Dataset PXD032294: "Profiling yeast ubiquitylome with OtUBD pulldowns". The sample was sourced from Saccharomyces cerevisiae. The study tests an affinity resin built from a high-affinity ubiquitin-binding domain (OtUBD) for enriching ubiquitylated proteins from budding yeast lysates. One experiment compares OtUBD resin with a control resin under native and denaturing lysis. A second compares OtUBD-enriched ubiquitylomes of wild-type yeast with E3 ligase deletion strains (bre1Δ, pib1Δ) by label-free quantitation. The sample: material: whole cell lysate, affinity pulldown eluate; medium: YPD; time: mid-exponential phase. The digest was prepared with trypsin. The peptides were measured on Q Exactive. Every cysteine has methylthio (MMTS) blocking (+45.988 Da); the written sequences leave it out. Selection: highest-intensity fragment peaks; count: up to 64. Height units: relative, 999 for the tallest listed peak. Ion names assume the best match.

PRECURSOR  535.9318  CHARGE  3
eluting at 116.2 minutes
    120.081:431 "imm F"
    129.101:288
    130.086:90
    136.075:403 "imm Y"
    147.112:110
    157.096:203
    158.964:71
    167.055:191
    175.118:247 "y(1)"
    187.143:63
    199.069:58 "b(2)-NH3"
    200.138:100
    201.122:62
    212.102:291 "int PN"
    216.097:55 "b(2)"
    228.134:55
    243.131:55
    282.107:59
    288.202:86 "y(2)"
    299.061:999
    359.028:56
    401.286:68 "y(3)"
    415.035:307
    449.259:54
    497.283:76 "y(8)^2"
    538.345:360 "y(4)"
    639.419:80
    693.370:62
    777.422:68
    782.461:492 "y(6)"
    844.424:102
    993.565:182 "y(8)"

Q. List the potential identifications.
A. {"TNM[Oxidation]YSPNPFHLLR": 0.99}

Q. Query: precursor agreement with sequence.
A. Expected m/z 535.9329; deviation -2.1 ppm.

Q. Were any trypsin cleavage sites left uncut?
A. Missed cleavages: none.

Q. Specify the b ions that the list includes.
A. b2.

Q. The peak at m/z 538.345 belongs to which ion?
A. m/z 538.345 corresponds to y(4), i.e. the last 4 residues (HLLR), charge 1+.